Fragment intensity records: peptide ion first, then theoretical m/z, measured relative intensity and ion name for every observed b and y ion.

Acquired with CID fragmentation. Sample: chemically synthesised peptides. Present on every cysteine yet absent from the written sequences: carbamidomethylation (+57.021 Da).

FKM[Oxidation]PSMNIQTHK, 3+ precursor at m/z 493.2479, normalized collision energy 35
1055.530  1 [y9], 965.458  1 [b8], 958.477  1 [y8]
871.445  2 [y7], 852.374  3 [b7], 740.405  8 [y6]
738.331  3 [b6], 666.315  13 [b11²⁺], 665.834  10 [y11²⁺]
626.362  11 [y5], 607.291  3 [b5], 601.786  100 [y10²⁺]
547.262  3 [b9²⁺], 528.269  14 [y9²⁺], 520.259  1 [b4]
513.278  11 [y4], 479.742  3 [y8²⁺], 436.226  4 [y7²⁺]
426.691  4 [b7²⁺], 423.206  6 [b3], 385.219  8 [y3]
370.706  5 [y6²⁺], 369.669  3 [b6²⁺], 313.685  4 [y5²⁺]
304.149  2 [b5²⁺], 284.172  1 [y2], 276.171  15 [b2]
257.143  1 [y4²⁺], 212.107  1 [b3²⁺], 193.113  1 [y3²⁺]
147.113  2 [y1]

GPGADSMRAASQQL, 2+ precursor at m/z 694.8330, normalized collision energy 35
1234.584  1 [y12], 1177.563  2 [y11], 1129.505  39 [b12]
1106.526  9 [y10], 1001.447  30 [b11], 991.499  18 [y9]
904.467  3 [y8], 843.378  3 [b9], 773.426  7 [y7]
772.341  4 [b8], 666.322  54 [y13²⁺], 629.286  100 [b13²⁺]
617.325  7 [y6], 616.240  3 [b7], 589.285  6 [y11²⁺]
565.256  24 [b12²⁺], 546.288  5 [y5], 501.227  3 [b11²⁺]
485.199  1 [b6], 475.251  4 [y4], 422.193  1 [b9²⁺]
398.167  10 [b5], 388.219  7 [y3], 387.217  5 [y7²⁺]
283.140  1 [b4], 260.160  10 [y2], 212.103  1 [b3]

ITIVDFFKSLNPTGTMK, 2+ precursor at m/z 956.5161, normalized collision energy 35
1765.919  3 [b16], 1697.893  2 [y15], 1634.879  3 [b15]
1584.809  9 [y14], 1533.831  2 [b14], 1485.741  32 [y13]
1476.810  4 [b13], 1375.762  3 [b12], 1370.714  35 [y12]
1278.709  39 [b11], 1223.645  52 [y11], 1164.666  16 [b10]
1076.577  57 [y10], 1051.582  16 [b9], 964.550  4 [b8]
948.482  100 [y9], 899.974  11 [y16²⁺], 883.463  9 [b16²⁺]
861.450  33 [y8], 849.450  39 [y15²⁺], 836.455  18 [b7]
792.908  25 [y14²⁺], 767.419  4 [b14²⁺], 748.366  44 [y7]
743.374  20 [y13²⁺], 738.909  6 [b13²⁺], 689.387  10 [b6]
688.385  4 [b12²⁺], 685.860  10 [y12²⁺], 634.323  66 [y6]
612.326  4 [y11²⁺], 542.318  6 [b5], 538.792  4 [y10²⁺]
537.270  5 [y5], 526.295  4 [b9²⁺], 436.222  9 [y4]
431.229  2 [y8²⁺], 427.292  6 [b4], 379.201  4 [y3]
328.223  5 [b3], 278.153  1 [y2]